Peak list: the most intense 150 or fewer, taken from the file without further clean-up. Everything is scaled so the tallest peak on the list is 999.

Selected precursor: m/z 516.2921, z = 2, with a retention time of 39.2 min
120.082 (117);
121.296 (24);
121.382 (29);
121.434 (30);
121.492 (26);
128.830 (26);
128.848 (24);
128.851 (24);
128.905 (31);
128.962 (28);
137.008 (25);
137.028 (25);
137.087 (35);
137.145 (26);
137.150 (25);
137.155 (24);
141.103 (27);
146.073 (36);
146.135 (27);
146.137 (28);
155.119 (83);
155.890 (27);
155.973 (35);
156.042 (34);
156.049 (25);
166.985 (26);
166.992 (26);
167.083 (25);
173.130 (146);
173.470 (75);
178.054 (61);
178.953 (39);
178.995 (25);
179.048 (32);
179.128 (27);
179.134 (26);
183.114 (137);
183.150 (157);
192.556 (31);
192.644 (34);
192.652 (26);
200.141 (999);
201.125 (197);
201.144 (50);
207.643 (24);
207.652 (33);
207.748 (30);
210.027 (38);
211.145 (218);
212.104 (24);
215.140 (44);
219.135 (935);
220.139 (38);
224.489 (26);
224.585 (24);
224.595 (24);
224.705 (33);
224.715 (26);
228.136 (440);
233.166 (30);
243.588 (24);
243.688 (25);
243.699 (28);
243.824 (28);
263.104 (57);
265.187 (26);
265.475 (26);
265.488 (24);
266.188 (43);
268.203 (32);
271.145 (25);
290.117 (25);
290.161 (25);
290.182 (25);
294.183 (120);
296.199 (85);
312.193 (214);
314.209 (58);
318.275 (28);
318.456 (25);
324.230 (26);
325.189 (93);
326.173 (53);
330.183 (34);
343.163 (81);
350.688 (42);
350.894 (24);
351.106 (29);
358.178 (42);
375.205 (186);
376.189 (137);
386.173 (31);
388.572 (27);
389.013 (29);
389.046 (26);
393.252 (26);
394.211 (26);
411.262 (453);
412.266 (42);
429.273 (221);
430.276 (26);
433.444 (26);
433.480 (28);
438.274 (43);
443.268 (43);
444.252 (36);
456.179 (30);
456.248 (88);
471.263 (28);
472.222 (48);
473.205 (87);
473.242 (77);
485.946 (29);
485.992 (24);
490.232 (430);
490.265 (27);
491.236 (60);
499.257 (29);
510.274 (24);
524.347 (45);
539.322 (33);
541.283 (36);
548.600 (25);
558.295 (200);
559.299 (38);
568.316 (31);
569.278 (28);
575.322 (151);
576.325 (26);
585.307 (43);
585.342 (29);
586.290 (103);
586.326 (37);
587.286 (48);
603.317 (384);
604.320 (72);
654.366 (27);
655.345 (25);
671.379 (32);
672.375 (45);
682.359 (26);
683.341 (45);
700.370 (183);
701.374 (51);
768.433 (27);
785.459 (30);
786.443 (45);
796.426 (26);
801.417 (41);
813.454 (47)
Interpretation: NLFDLPLTV - high
Explained intensity: 64%
Order not fixed by the main ion series: N1-L2, T8-V9
Explained peaks: imm. F at 120.082, internal-LP-CO at 183.150, a2+ at 200.141, y2-H2O+ at 201.125, a2+ isotope at 201.144, internal-LP at 211.145, internal-LT at 215.140, y2+ at 219.135, y2+ isotope at 220.139, b2+ at 228.136, internal-FD at 263.104, internal-PLT-H2O at 294.183, internal-PLT at 312.193, y3-H2O+ at 314.209, internal-LPL at 324.230, internal-DLP at 326.173, b3-NH3+ at 358.178, b3+ at 375.205, internal-LFD at 376.189, y4-H2O+ at 411.262, y4-H2O+ isotope at 412.266, y4+ at 429.273, y4+ isotope at 430.276, b4-H2O+ at 472.222, b4-NH3+ at 473.205, internal-FDLP at 473.242, b4+ at 490.232, b4+ isotope at 491.236, y5-H2O+ at 524.347, a5+ at 575.322, a5+ isotope at 576.325, b5-H2O+ at 585.307, b5-NH3+ at 586.290, b5+ at 603.317, b5+ isotope at 604.320, a6+ at 672.375, b6-H2O+ at 682.359, b6-NH3+ at 683.341, b6+ at 700.370, b6+ isotope at 701.374, a7+ at 785.459, y7-H2O+ at 786.443, b7-NH3+ at 796.426, b7+ at 813.454

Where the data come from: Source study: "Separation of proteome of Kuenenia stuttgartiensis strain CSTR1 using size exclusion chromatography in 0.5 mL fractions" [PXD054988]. The biological source of the sample is Candidatus Kuenenia stuttgartensis. Sample details: run type: fraction series; strain: CSTR1; material: cell extract; extract: size exclusion fraction F3 (0.5 mL); fraction: F3. Peptides were generated by digestion with trypsin. Peptides were fragmented with HCD and the spectra were recorded on Orbitrap Fusion.